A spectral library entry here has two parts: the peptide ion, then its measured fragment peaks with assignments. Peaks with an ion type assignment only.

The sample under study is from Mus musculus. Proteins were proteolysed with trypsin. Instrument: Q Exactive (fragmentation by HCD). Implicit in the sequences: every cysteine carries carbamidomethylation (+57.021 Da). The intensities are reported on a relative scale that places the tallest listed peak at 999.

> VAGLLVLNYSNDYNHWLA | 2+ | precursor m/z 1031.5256
143.118 = 115 [a2] / 171.113 = 169 [b2] / 185.165 = 84 [int(LV-CO)] / 213.160 = 128 [int(LV)] / 227.176 = 56 [int(LL)]
228.135 = 565 [b3] / 242.150 = 295 [int(AGL)] / 284.197 = 233 [int(GLL)] / 313.224 = 516 [a4] / 324.146 = 81 [int(HW)]
326.244 = 68 [int(LLV)] / 341.219 = 588 [b4] / 355.234 = 592 [int(AGLL)] / 383.266 = 200 [int(GLLV)] / 426.308 = 475 [a5]
440.287 = 250 [int(LVLN)] / 454.303 = 999 [b5] / 525.377 = 208 [a6] / 526.278 = 162 [y4] / 553.372 = 441 [b6]
640.321 = 106 [y5] / 666.456 = 113 [b7] / 803.385 = 117 [y6] / 943.564 = 68 [b9] / 1119.487 = 382 [y9]
1282.551 = 335 [y10] / 1379.571 = 153 [y11-NH3] / 1396.596 = 624 [y11] / 1492.661 = 181 [y12-NH3] / 1509.679 = 810 [y12]
1591.727 = 89 [y13-NH3] / 1608.750 = 466 [y13] / 1721.833 = 200 [y14]
Probability correct: 99%

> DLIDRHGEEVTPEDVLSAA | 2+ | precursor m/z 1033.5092
159.077 = 38 [int(SA)] / 201.124 = 53 [a2] / 227.103 = 19 [int(PE)] / 229.119 = 21 [b2] / 248.125 = 19 [y3]
342.130 = 151 [int(PED)] / 361.208 = 18 [y4] / 441.199 = 157 [int(PEDV)] / 443.181 = 19 [int(TPED)] / 460.277 = 17 [y5]
554.284 = 109 [int(PEDVL)] / 613.332 = 40 [b5] / 624.303 = 34 [b11-H2O++] / 633.312 = 80 [b11++] / 641.315 = 52 [int(PEDVLS)]
746.360 = 85 [b13++] / 750.389 = 88 [b6] / 794.869 = 51 [b14-H2O++] / 801.400 = 217 [y8] / 803.873 = 999 [b14++]
807.412 = 19 [b7] / 844.403 = 70 [b15-H2O++] / 853.406 = 774 [b15++] / 900.943 = 59 [b16-H2O++] / 902.449 = 42 [y9]
909.950 = 404 [b16++] / 936.460 = 73 [b8] / 944.460 = 336 [b17-H2O++] / 953.466 = 196 [b17++] / 975.994 = 21 [y18++]
979.978 = 249 [b18-H2O++] / 988.993 = 82 [b18++] / 1024.510 = 84 [p-H2O++] / 1025.002 = 116 [p-NH3++] / 1065.501 = 85 [b9]
1164.569 = 279 [b10] / 1237.627 = 21 [a11] / 1247.604 = 212 [b11-H2O] / 1265.615 = 493 [b11] / 1491.702 = 45 [b13]
1606.744 = 71 [b14] / 1705.815 = 76 [b15]
Probability correct: 99%